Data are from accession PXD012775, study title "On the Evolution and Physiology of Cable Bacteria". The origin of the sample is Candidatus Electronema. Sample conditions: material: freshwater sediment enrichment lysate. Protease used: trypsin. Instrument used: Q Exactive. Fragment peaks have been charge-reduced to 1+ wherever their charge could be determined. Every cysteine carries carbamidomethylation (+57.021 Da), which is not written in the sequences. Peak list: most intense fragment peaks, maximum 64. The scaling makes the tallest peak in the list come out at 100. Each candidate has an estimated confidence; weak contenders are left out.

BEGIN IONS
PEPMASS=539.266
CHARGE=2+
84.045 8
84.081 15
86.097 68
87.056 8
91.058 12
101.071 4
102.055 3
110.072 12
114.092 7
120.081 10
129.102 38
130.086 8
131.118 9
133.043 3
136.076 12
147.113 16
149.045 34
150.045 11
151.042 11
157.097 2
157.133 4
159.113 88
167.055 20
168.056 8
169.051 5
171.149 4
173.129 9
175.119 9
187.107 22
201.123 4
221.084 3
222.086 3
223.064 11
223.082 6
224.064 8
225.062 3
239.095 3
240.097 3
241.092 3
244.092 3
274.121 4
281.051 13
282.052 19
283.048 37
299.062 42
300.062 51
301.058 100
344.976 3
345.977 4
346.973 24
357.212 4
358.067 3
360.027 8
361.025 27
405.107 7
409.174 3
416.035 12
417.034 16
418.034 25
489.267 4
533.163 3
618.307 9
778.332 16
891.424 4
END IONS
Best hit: SVLCEDQVK
ID confidence: 99%
Modifications: only the fixed ones
Chemical formula: C44H76N12O17S
Backbone bonds with an ion: 5 of 8
Protein match: Peptidoglycan binding domain-containing protein (CDV28_10443, A0A521G3U6)
Residues: 365-373
Explained peaks: y1 = 147.11, y4 = 489.27, y5 = 618.31, y6 = 778.33, y7 = 891.42, b2 = 187.11, y1-H2O = 129.10, y1-NH3 = 130.09, y3-NH3 = 357.21, a2 = 159.11, int CED = 405.11, int CEDQ = 533.16, imm E-H2O = 84.05, imm K-NH3 = 84.08, imm L/I = 86.10, imm Q = 101.07, imm E = 102.06, imm C(cam) = 133.04